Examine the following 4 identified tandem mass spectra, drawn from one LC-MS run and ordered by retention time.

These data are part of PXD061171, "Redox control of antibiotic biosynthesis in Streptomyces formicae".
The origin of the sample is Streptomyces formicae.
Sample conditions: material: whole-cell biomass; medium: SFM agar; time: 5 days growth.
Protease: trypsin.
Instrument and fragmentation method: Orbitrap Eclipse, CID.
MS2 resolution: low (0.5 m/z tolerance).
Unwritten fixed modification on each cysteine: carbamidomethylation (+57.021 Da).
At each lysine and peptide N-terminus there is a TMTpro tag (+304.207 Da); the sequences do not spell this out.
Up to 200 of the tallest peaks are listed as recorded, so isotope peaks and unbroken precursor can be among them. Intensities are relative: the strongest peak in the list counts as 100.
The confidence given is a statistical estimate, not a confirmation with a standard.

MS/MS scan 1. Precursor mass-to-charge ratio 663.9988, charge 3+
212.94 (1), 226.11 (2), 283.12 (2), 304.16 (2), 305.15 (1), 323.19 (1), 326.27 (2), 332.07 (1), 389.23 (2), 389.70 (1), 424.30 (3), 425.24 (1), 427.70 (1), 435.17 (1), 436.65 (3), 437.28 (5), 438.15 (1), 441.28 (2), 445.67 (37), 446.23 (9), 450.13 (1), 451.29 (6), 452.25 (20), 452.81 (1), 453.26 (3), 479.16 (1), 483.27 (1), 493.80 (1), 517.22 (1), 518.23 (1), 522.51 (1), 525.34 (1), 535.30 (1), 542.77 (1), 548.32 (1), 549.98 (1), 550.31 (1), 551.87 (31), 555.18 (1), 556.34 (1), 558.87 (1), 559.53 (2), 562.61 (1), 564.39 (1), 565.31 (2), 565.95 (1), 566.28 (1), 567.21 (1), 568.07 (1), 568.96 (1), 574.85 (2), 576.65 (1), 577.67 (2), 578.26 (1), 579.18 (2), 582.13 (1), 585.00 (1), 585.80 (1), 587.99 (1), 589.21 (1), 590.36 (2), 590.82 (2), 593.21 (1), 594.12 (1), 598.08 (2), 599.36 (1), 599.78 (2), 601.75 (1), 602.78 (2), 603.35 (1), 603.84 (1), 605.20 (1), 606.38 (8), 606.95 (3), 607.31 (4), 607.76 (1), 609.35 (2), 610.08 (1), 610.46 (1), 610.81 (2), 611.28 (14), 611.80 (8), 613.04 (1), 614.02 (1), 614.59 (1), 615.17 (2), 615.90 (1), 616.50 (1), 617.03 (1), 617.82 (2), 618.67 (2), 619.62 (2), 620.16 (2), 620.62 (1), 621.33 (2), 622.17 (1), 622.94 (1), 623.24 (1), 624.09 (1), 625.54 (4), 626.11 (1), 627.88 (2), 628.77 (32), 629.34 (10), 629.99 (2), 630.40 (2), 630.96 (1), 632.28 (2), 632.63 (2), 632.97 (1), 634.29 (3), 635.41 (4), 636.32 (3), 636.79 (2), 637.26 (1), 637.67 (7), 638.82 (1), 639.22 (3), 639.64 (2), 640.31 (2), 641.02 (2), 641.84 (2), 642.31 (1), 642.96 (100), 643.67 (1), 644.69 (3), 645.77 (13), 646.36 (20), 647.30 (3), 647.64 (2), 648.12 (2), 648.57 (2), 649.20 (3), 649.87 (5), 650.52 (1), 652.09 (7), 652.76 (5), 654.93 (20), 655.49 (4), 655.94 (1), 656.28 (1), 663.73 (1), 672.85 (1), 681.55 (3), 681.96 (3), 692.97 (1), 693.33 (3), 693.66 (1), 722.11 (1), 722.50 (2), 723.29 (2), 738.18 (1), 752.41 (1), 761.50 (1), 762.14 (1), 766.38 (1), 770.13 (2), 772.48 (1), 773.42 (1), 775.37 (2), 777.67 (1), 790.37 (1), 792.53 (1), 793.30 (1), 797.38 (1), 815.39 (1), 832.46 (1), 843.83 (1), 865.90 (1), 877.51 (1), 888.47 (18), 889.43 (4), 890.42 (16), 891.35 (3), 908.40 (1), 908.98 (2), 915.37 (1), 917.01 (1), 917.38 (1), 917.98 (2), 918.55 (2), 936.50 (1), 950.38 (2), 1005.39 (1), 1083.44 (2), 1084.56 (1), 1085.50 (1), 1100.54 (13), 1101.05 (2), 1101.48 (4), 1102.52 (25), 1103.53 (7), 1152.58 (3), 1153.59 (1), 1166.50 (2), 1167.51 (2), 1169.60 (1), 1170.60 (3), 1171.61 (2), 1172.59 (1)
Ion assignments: 890.42 (y(8)), 445.67 (y(8)(2+)), 1102.52 (y(10) +PD), 551.87 (y(10)(2+)), 452.25 (b(1) +F), 606.38 (b(3) +PG), 888.47 (b(6) +GPQ), 1100.54 (b(8) +PD), 646.36 (b(4)-NH3), 424.30 (a(1)), 889.43 (b(6) 13C), 891.35 (y(8) 13C), 1103.53 (y(10) 13C)
ID: FPGGPQPDPAGSHHER
Probability correct: 0.90
Elemental formula: C81[13C]7H129N25[15N]2O26
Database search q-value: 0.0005
Source protein: tRNA (guanine-N(7)-)-methyltransferase (trmB, A0A291QBJ3)
Position in protein: 23-38
Taxon: Streptomyces formicae
Residues whose order the peaks leave open: P2-G3, G4-Q6, P7-D8, P9-R16

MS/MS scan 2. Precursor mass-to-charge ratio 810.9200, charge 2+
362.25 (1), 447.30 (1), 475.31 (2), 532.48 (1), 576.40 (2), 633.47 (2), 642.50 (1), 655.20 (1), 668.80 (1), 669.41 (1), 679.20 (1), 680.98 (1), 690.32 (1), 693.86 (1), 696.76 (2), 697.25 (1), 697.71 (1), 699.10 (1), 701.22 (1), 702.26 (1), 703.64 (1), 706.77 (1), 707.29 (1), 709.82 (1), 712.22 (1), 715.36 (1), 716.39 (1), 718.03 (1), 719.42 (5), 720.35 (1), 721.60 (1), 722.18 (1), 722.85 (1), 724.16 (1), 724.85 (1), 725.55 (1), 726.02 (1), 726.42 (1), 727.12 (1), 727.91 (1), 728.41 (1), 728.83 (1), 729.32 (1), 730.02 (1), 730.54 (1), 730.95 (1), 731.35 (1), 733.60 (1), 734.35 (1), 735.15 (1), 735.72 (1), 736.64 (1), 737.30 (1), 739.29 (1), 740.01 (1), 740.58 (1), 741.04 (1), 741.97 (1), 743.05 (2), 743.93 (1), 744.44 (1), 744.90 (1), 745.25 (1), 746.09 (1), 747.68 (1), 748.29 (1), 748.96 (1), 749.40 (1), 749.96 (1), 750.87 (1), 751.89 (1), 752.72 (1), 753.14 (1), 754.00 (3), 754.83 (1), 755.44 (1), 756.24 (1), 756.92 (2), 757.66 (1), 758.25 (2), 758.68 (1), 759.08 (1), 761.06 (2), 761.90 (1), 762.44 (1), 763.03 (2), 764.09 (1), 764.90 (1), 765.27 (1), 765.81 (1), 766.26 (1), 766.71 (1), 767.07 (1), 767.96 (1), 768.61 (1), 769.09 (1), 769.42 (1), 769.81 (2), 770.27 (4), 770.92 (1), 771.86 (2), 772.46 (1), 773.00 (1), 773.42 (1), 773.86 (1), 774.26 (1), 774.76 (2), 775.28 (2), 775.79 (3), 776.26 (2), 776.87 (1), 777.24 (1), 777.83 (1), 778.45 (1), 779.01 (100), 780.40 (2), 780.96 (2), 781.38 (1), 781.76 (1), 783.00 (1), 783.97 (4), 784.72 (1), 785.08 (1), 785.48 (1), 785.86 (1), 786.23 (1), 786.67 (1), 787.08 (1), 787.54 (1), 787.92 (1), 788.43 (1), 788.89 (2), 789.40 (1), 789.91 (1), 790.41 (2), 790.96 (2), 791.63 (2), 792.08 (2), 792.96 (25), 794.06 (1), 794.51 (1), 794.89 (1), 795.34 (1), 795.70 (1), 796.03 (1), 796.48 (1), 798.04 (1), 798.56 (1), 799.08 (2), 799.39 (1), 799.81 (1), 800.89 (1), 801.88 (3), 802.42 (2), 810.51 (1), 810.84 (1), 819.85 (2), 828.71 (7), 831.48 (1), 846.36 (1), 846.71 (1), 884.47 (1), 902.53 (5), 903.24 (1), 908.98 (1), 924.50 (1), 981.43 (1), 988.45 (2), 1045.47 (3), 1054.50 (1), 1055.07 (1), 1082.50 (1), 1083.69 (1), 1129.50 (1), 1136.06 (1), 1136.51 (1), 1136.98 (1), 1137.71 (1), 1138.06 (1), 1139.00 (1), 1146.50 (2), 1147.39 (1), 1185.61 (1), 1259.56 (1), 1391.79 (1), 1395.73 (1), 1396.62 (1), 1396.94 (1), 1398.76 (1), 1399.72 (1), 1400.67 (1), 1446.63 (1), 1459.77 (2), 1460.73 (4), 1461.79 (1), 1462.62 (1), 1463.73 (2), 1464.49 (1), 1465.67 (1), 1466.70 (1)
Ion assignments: 719.42 (y(6)), 1045.47 (y(10)), 1146.50 (y(11) +T), 475.31 (b(2) +GL), 633.47 (b(4) +TG), 902.53 (b(7) +PTA), 801.88 (prec-H2O(2+)), 720.35 (y(6) 13C), 1147.39 (y(11) 13C)
ID: GLTGPTAPGEM(+15.99)NR
Probability correct: 0.90
Elemental formula: C61[13C]7H114N18[15N]2O23S
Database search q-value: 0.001
Source protein: Putative secreted solute-binding protein (KY5_3679c, A0A291QB37)
Position in protein: 246-258
Taxon: Streptomyces formicae
Residues whose order the peaks leave open: G1-L2, P5-A7, P8-R13

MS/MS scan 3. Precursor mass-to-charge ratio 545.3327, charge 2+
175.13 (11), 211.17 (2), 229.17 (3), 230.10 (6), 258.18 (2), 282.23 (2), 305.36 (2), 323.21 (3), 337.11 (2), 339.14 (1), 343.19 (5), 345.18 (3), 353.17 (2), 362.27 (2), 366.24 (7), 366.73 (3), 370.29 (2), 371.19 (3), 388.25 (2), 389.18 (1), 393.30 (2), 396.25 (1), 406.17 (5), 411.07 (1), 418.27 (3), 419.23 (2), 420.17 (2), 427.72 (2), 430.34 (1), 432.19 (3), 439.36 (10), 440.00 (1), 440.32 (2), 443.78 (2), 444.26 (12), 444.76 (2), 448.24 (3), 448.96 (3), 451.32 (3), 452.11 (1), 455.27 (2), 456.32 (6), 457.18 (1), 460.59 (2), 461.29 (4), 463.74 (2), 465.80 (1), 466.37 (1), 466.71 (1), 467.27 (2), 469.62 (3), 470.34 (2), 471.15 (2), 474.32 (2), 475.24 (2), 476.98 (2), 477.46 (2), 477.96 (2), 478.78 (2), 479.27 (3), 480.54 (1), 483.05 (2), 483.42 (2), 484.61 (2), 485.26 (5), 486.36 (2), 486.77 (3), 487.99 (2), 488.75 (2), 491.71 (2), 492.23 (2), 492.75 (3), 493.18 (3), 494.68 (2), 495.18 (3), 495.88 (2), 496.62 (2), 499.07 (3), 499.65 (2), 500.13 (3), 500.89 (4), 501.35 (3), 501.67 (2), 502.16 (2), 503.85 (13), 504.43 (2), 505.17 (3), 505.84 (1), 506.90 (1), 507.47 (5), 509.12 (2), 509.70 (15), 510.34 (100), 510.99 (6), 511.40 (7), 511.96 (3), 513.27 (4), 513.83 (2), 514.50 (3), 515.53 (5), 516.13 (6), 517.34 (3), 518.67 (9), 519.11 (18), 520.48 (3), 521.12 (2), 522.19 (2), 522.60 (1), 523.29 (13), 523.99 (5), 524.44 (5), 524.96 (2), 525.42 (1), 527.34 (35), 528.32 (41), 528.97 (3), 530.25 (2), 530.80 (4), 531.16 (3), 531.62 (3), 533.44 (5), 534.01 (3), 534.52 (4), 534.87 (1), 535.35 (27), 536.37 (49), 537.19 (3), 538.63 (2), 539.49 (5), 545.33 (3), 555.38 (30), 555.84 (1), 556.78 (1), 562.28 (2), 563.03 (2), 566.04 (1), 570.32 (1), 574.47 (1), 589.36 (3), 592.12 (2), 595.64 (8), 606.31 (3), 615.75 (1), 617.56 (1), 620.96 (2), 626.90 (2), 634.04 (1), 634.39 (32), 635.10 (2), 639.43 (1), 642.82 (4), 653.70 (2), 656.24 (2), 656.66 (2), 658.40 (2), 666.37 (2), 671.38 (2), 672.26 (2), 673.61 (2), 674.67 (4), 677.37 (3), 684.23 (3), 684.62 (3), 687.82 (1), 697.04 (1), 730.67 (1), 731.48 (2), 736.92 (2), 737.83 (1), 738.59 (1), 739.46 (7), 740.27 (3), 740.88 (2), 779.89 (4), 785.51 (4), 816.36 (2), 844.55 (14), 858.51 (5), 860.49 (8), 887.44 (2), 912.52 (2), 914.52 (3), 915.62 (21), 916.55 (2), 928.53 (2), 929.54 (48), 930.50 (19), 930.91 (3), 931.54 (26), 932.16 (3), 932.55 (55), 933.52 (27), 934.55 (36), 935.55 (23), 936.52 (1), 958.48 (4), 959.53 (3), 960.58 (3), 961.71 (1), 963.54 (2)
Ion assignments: 175.13 (y(1) +R), 456.32 (y(4) +PLA), 555.38 (y(5) +V), 535.35 (b(2) +TE), 634.39 (b(3) +V), 844.55 (b(5) +PL), 915.62 (b(6) +A), 439.36 (y(4)-NH3), 536.37 (prec-H2O(2+)), 457.18 (y(4) 13C), 916.55 (b(6) 13C)
ID: TEVPLAR
Probability correct: 0.95
Elemental formula: C42[13C]7H85N11[15N]2O14
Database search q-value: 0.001
Source protein: Putative iron-regulated membrane protein, Iron-uptake factor PiuB (KY5_7653, A0A291QLU1)
Position in protein: 94-100
Taxon: Streptomyces formicae
Residues whose order the peaks leave open: T1-E2, P4-L5

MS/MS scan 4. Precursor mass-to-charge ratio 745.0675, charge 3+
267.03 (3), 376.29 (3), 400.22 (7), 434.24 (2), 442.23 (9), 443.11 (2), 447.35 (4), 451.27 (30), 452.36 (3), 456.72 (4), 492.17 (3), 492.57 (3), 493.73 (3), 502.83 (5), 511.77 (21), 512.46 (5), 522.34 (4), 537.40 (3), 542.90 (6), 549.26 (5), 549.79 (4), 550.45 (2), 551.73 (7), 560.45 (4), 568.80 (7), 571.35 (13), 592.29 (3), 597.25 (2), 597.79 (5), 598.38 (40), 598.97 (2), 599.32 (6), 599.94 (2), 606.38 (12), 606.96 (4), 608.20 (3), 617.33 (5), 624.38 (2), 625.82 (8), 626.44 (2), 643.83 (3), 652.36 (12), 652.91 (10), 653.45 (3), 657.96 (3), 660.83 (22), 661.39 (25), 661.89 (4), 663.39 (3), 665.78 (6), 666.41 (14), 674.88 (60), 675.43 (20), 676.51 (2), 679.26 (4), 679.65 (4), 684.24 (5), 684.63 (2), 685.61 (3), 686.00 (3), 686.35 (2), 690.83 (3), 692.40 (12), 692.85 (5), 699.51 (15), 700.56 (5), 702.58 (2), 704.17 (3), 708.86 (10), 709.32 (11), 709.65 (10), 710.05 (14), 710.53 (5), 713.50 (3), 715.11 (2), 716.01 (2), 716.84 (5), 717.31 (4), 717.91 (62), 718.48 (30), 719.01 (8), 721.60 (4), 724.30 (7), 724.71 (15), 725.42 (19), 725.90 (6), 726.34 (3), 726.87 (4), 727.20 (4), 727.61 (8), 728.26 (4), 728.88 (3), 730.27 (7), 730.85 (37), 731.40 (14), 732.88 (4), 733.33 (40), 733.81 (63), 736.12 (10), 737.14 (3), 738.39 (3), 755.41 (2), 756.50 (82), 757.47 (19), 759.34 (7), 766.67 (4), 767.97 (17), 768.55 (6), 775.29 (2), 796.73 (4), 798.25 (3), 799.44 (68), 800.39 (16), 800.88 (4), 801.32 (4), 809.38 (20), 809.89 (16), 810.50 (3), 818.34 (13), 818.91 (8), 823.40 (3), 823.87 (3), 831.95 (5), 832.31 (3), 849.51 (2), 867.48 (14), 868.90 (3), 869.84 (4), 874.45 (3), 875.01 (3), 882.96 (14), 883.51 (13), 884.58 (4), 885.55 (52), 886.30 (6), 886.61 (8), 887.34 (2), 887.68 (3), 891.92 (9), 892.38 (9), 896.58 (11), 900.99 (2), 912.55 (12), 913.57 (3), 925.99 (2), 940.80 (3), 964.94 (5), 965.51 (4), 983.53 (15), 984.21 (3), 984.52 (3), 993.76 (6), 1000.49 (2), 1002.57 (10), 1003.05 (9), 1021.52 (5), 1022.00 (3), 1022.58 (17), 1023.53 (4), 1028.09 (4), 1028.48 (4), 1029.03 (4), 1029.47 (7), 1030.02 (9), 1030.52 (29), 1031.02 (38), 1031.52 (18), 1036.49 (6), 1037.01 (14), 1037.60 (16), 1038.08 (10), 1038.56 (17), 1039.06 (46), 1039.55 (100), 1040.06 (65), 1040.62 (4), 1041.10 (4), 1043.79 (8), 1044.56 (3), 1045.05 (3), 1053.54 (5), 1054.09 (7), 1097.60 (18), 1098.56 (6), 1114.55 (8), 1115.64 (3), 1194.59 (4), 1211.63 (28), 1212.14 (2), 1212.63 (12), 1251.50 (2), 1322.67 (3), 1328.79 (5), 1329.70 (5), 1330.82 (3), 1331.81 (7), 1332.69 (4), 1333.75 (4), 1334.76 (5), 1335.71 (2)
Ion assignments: 451.27 (y(1) +K), 598.38 (y(2) +F), 699.51 (y(3) +T), 756.50 (y(4) +G), 885.55 (y(5) +E), 1022.58 (y(6) +H), 661.39 (y(9)(2+) +ANN), 717.91 (y(10)(2+) +L), 896.58 (y(13)(2+) +ELD), 442.23 (b(1) +H), 571.35 (b(2) +E), 799.44 (b(4) +LD), 912.55 (b(5) +L), 983.53 (b(6) +A), 1097.60 (b(7) +N), 1211.63 (b(8) +N), 606.38 (b(8)(2+)), 674.88 (b(9)(2+) +H), 767.97 (b(11)(2+) +EG), 818.34 (b(12)(2+) +T), 891.92 (b(13)(2+) +F), 867.48 (y(5)-H2O), 652.36 (y(9)-H2O(2+)), 809.38 (b(12)-H2O(2+)), 882.96 (b(13)-H2O(2+)), 730.85 (b(10)-H2O(2+) or b(10)-NH3(2+)), 443.11 (b(1) 13C), 452.36 (y(1) 13C), 700.56 (y(3) 13C), 757.47 (y(4) 13C), 800.39 (b(4) 13C), 913.57 (b(5) 13C), 1023.53 (y(6) 13C), 1098.56 (b(7) 13C)
ID: HELDLANNHEGTFK
Probability correct: 0.99
Elemental formula: C86[13C]14H155N23[15N]4O30
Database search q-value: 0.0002
Source protein: Outer membrane stress sensor protease DegS (KY5_2774, A0A291Q840)
Position in protein: 701-714
Taxon: Streptomyces formicae
Residues whose order the peaks leave open: L3-D4